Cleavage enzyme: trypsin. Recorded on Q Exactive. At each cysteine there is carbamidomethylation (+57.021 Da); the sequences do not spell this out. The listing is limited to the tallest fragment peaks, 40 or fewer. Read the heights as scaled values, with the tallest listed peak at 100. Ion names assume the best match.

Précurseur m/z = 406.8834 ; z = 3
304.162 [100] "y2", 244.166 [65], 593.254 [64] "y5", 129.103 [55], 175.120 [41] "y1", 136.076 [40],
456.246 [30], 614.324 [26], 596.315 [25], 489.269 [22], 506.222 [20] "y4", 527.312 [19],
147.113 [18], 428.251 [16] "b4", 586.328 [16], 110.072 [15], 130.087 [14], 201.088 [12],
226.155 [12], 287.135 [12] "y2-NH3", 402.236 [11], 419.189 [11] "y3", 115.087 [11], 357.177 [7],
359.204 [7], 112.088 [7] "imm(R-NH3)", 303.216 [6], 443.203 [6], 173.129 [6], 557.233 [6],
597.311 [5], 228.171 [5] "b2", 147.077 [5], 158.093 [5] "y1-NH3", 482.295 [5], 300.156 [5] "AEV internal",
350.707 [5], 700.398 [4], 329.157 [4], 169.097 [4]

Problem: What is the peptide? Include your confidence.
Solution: VKAEVVSSDER
Reliability: very high, 99%
Other possibilities: none

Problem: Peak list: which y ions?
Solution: y1, y2, y3, y4 and y5.